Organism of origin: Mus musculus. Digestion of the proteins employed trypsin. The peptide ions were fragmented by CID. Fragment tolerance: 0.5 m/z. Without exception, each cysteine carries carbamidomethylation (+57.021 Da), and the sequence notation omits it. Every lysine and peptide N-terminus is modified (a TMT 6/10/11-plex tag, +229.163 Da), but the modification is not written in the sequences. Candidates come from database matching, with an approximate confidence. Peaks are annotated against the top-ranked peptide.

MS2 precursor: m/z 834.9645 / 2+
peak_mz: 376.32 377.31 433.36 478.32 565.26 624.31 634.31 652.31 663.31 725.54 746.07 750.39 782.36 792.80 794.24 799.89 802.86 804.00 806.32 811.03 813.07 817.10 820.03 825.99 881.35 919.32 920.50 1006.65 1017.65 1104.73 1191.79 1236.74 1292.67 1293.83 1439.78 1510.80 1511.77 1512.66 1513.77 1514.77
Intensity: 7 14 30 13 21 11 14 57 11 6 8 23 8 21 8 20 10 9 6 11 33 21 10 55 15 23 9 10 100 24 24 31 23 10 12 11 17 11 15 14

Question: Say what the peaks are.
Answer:
* 376.32 = y1
* 377.31 = b1
* 433.36 = y2
* 478.32 = b2
* 565.26 = b3
* 624.31 = a4
* 634.31 = b4-H2O
* 652.31 = b4
* 663.31 = y4
* 750.39 = y5
* 806.32 = b6
* 825.99 = precursor-H2O^2
* 919.32 = b7
* 1006.65 = b8
* 1017.65 = y8
* 1104.73 = y9
* 1191.79 = y10
* 1236.74 = b10
* 1292.67 = y11

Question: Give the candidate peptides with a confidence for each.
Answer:
1. FTSSPGLSTEGK (0.99)